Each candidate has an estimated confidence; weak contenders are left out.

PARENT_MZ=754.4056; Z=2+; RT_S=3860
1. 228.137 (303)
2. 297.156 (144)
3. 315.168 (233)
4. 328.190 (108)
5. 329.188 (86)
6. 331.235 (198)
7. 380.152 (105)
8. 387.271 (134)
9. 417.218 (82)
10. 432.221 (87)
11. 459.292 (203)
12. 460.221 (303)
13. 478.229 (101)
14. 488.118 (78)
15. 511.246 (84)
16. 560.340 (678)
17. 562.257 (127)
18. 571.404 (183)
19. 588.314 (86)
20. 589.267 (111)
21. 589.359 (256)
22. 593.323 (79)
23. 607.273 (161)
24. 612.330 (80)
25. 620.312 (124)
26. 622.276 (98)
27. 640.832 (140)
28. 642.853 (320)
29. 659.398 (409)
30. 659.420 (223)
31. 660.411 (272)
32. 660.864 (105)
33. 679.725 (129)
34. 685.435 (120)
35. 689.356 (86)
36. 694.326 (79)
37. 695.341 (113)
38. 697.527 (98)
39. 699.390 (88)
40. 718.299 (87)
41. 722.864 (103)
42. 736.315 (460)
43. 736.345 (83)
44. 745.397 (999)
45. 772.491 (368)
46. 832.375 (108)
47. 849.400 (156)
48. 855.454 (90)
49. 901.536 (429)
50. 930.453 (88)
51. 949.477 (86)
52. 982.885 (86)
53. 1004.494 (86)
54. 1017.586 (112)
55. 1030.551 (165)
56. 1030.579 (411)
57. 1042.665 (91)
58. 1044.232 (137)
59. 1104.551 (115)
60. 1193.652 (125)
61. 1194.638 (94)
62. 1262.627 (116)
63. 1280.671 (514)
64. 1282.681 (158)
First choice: (cam)-GLSYEEIVTQALK
Posterior probability: 0.65
Measured neutral mass: 1506.797 Da
Assigned peaks: 228.14: b2 | 297.16: b3-18 | 315.17: b3 | 331.24: y3 | 459.29: y4 | 460.22: b4-18 | 478.23: b4 | 560.34: y5 | 588.31: y10-18^2 | 589.27: b5-18 | 607.27: b5 | 718.30: b6-18 | 736.32: b6 | 745.40: precursor-18^2 | 772.49: y7 | 849.40: b7 | 901.54: y8 | 930.45: b8-18 | 1030.58: y9 | 1193.65: y10 | 1280.67: y11

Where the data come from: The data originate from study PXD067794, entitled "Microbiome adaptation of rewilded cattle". The sample was prepared from Bos taurus. The sample: material: feces; setting: rewilded free-ranging herd, forest and coastal foraging; extract: microbial cell protein, in-gel tryptic digest. Proteins were cut into peptides with trypsin. Acquisition was done on timsTOF Pro.